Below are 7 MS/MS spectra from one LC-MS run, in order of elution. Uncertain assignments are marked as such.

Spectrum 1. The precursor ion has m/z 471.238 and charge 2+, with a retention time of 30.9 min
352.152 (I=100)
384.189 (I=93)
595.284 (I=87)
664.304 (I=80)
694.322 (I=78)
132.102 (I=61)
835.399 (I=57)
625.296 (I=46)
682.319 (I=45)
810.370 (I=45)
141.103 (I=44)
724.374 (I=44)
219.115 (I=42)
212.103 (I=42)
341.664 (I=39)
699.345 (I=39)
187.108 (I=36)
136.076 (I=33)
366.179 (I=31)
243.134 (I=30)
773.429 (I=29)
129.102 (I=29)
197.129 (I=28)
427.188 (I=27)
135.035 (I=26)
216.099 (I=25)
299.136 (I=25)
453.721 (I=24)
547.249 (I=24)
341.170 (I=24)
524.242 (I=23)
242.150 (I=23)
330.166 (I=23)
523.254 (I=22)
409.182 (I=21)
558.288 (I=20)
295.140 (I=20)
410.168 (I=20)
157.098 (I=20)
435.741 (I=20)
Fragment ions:
| m/z | ion |
|---|---|
| 132.102 | y1 +I |
| 558.288 | y5 |
| 384.189 | b4 |
| 595.284 | b6 +PN |
| 682.319 | b7 +S |
| 810.370 | b8 +Q |
| 242.150 | y2-H2O |
| 243.134 | y2-NH3 |
| 330.166 | y3-NH3 |
| 366.179 | b4-H2O |
| 664.304 | b7-H2O |
| 141.103 | a2 |
| 299.136 | internal PNS |
Possible sequences:
- APSQPNSQI (85%)
Explained intensity: 39%
Species: Homo sapiens
Order not fixed by the main ion series: A1-Q4, P5-N6

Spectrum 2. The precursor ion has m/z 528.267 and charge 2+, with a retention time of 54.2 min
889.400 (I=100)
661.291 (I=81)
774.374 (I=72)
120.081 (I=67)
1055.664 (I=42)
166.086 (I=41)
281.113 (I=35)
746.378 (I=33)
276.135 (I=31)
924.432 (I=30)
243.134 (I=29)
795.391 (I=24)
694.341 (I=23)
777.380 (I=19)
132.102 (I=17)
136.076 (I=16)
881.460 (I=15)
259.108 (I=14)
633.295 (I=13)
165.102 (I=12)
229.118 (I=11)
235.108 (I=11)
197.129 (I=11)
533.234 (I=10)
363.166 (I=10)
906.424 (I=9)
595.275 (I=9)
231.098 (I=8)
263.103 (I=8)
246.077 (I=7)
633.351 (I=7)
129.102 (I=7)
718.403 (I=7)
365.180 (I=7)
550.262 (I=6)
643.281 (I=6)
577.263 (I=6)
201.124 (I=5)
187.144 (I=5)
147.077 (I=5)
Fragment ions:
| m/z | ion |
|---|---|
| 132.102 | y1 +L |
| 718.403 | y6 |
| 881.460 | y7 +Y |
| 595.275 | b5 |
| 694.341 | b6 +V |
| 795.391 | b7 +T |
| 924.432 | b8 +E |
| 243.134 | y2-H2O |
| 577.263 | b5-H2O |
| 777.380 | b7-H2O |
| 906.424 | b8-H2O |
| 147.077 | a2 |
| 136.076 | Y immonium |
Possible sequences:
- SSYKEVTEL (99%)
Explained intensity: 24%
Order not fixed by the main ion series: K4-E5

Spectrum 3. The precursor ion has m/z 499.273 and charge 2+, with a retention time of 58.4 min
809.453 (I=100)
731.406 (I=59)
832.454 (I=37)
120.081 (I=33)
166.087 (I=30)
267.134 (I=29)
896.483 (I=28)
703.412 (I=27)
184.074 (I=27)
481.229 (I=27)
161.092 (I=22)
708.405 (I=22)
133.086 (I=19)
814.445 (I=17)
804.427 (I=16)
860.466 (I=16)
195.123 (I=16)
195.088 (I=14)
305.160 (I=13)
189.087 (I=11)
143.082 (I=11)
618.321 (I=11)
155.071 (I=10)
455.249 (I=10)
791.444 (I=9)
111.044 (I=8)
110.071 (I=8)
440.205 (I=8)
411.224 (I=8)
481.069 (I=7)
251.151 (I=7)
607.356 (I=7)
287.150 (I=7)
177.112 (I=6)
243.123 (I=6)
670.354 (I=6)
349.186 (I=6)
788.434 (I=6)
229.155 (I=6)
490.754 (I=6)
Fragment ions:
| m/z | ion |
|---|---|
| 166.087 | y1 +F |
| 267.134 | y2 +T |
| 607.356 | y5 +RAL |
| 708.405 | y6 +T |
| 809.453 | y7 +T |
| 896.483 | y8 +S |
| 189.087 | b2 +TS |
| 618.321 | b6 |
| 731.406 | b7 +L |
| 832.454 | b8 +T |
| 791.444 | y7-H2O |
| 814.445 | b8-H2O |
| 161.092 | a2 |
| 703.412 | a7 |
| 490.754 | p-NH3++ |
| 120.081 | F immonium |
Possible sequences:
- TSTTRALTF (90%)
Explained intensity: 62%
Species: Homo sapiens
Order not fixed by the main ion series: R5-A6

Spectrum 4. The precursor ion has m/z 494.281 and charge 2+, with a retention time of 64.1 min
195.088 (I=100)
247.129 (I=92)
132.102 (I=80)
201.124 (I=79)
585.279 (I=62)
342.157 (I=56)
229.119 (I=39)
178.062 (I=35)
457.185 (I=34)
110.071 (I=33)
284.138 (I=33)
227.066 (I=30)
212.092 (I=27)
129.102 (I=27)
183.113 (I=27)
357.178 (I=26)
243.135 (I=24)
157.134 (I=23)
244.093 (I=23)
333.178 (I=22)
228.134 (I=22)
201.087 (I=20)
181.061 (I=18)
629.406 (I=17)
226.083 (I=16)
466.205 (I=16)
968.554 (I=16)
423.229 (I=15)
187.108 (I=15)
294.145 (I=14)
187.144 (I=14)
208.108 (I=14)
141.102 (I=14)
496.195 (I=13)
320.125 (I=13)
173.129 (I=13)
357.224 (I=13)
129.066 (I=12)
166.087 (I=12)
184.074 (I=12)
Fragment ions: no ion series assigned
Possible sequences: no confident match

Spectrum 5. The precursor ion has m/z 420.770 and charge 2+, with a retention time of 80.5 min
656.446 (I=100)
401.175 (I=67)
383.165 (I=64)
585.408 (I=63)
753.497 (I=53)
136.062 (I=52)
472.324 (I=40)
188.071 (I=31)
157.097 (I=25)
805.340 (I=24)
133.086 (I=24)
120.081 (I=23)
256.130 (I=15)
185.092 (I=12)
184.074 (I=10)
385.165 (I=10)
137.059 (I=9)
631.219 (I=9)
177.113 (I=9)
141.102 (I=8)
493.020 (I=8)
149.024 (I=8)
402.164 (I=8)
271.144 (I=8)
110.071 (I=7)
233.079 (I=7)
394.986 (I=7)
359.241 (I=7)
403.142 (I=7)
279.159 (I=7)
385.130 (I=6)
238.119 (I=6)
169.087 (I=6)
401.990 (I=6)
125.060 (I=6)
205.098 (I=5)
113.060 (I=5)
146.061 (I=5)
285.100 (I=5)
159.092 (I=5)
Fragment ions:
| m/z | ion |
|---|---|
| 359.241 | y3 +RAL |
| 472.324 | y4 +L |
| 585.408 | y5 +L |
| 656.446 | y6 +A |
| 753.497 | y7 +P |
| 185.092 | b2 +SP |
| 256.130 | b3 +A |
| 238.119 | b3-H2O |
| 157.097 | a2 |
Possible sequences:
- SPALLRAL (95%)
Explained intensity: 41%
Species: Homo sapiens
Order not fixed by the main ion series: R6-L8

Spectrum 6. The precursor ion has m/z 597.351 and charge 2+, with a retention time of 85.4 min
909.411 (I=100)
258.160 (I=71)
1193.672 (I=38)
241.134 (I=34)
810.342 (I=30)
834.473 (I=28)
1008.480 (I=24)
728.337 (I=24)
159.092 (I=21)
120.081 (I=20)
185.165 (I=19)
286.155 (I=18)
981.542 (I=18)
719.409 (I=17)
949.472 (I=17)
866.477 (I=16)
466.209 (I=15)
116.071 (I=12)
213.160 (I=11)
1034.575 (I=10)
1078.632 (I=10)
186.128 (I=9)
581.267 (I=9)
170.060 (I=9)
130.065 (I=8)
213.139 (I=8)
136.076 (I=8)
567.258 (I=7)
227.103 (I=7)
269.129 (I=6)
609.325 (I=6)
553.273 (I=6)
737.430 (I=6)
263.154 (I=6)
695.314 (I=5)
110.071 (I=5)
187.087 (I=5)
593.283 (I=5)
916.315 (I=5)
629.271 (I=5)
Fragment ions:
| m/z | ion |
|---|---|
| 116.071 | y1 +P |
| 609.325 | y6 |
| 834.473 | y8 +PK |
| 981.542 | y9 +F |
| 213.160 | b2 +VL |
| 1078.632 | b10 |
| 227.103 | y2-H2O |
| 719.409 | y7-H2O |
| 185.165 | a2 |
| 120.081 | F immonium |
Possible sequences:
- VLFPKPGPLEP (95%)
Explained intensity: 22%
Species: Homo sapiens
Order not fixed by the main ion series: V1-L2, P4-K5, P6-E10

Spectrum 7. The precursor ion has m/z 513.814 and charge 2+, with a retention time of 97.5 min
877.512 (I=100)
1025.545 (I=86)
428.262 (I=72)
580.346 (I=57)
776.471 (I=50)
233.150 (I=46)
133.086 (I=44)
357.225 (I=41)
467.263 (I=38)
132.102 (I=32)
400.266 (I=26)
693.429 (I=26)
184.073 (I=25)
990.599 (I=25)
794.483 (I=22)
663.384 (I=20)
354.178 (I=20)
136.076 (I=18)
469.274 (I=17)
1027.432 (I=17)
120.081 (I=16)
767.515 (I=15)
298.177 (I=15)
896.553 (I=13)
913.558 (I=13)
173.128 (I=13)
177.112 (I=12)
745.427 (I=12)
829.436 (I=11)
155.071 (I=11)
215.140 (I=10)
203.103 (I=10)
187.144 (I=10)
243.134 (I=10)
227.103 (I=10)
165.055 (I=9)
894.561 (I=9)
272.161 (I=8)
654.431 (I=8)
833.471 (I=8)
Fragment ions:
| m/z | ion |
|---|---|
| 132.102 | y1 +L |
| 233.150 | y2 +T |
| 467.263 | b4 |
| 580.346 | b5 +L |
| 693.429 | b6 +L |
| 794.483 | b7 +T |
| 215.140 | y2-H2O |
| 776.471 | b7-H2O |
| 877.512 | b8-H2O |
| 354.178 | internal PQQ |
Possible sequences:
- IPQQLLTTL (90%)
Explained intensity: 40%
Order not fixed by the main ion series: I1-Q4

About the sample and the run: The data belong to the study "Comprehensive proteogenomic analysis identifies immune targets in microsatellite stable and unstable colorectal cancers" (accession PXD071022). The origin of the sample is Homo sapiens. Conditions of this sample: material: primary tumor tissue (colon); clinical group: colorectal adenocarcinoma; extract: HLA class I peptides (W6/32 immunoprecipitation). No protease step here; the peptides were measured undigested. The mass spectrometer was Orbitrap Ascend.